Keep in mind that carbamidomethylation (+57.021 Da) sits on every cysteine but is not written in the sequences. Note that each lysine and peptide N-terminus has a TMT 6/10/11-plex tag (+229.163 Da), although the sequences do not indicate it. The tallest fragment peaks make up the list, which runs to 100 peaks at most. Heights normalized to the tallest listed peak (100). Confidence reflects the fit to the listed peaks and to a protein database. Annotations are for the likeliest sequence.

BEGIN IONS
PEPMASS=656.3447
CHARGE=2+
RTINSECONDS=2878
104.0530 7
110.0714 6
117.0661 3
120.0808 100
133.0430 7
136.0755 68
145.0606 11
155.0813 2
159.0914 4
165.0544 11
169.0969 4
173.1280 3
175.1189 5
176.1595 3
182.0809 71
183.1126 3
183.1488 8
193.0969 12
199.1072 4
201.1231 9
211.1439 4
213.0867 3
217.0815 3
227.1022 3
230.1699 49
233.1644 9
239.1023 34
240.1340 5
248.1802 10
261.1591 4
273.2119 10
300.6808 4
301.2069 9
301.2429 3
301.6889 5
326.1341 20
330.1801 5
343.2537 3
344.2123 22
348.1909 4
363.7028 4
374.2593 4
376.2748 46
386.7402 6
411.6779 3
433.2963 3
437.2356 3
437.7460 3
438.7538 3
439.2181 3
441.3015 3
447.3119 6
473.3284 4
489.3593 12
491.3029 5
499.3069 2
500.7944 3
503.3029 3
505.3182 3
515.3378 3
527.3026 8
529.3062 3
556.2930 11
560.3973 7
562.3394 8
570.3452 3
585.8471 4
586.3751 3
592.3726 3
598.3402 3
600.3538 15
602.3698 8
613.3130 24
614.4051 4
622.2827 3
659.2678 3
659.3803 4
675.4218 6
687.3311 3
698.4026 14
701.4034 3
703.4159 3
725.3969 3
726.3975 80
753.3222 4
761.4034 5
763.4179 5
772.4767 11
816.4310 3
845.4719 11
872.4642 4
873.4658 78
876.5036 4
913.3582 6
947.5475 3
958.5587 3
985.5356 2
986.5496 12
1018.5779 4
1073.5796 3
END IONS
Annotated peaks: internal SG-CO = 117.07, F immonium = 120.08, Y immonium = 136.08, internal SG = 145.06, internal IS-CO = 173.13, y1 = 182.08, internal IS-H2O = 183.11, internal IS = 201.12, internal PD = 213.09, whole tag = 230.17, internal LF-CO = 233.16, y2 = 239.10, internal LF = 261.16, y3 = 326.13, internal FIS-H2O = 330.18, b1 = 344.21, internal FIS = 348.19, y4 = 439.22, b3 = 556.29, b4 = 613.31, a5 = 698.40, b5 = 726.40, a6 = 845.47, b6 = 873.47, a7 = 958.56, b7 = 986.55, b8 = 1073.58
First choice: NPDGLFISGY
Confidence: confident, 99%
Calculated monoisotopic mass: 1310.6710 Da
Precursor mass error: +3.0 ppm
Explained intensity: 62%
Neutral mass: 1310.675 Da
Termini: one end was not made by the enzyme

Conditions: Species sampled: Oceanidesulfovibrio marinus. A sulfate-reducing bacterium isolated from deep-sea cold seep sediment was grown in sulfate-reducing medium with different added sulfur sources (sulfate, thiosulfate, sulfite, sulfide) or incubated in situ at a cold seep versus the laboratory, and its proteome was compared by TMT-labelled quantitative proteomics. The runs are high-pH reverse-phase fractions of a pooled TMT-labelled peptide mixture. The sample: run type: fraction series; strain: CS1; material: cells. Protease used: trypsin. Spectra from Q Exactive Plus, fragmentation method HCD.